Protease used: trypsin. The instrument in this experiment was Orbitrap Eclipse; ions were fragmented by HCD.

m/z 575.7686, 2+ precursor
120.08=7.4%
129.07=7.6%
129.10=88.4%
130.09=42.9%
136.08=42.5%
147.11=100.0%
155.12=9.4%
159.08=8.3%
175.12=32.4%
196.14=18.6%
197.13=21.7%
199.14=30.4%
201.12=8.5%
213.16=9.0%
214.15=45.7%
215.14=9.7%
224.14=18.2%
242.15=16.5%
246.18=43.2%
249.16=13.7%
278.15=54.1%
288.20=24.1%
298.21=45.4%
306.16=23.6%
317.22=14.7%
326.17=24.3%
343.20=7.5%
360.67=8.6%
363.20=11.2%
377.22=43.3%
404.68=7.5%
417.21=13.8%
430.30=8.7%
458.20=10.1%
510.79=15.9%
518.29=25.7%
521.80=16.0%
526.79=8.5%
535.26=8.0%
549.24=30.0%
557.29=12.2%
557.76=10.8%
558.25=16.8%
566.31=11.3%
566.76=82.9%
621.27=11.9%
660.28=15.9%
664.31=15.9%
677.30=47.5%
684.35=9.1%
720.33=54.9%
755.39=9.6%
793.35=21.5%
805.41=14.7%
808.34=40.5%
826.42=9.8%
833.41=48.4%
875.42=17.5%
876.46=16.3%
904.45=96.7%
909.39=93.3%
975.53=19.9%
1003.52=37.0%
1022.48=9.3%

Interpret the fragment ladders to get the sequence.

Precursor m/z 575.7686 at 2+ works out to 1149.523 Da neutral mass.

Reading from the C-terminal end, the y series starts at water plus a proton (19.018):
y1 175.12: +156.10 = R
y2 306.16: +131.04 = M
y4 549.24: +243.08 = a gap, perhaps D + Q, or E + N
y5 677.30: +128.06 = Q
y6 808.34: +131.04 = M
y7 909.39: +101.05 = T
y8 1022.48: +113.09 = L/I
Last y ion to whole peptide (MH+): 128.05 = Q

Beginning at a proton (1.007), read the b ions from the N-terminus:
b2 242.15: +241.14 = a gap, perhaps L/I + Q
b3 343.20: +101.05 = T

Combined: QLTMQ<gap 243.08>MR. These steps give only the mass of each gap. Each L may be isoleucine.

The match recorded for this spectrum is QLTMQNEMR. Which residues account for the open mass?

NE accounts for the 243.08 gap (calc. 243.086).
Calculated mass 1149.527 Da; observed 1149.523 Da.

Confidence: near certain, 99%
Interpreted peaks: {"175.12": "y1", "306.16": "y2", "549.24": "y4", "677.30": "y5", "808.34": "y6", "404.68": "y6++", "909.39": "y7", "1022.48": "y8", "242.15": "b2", "343.20": "b3", "660.28": "y5-NH3", "224.14": "b2-H2O", "326.17": "b3-NH3", "214.15": "a2", "566.76": "precursor-H2O++"}
Probably mixed in: ERGDYVLAVK (2+), giving y1 147.11, y2 246.18, y3 317.22, y4 430.30, b6 720.33, b7 833.41, b8 904.45, b9 1003.52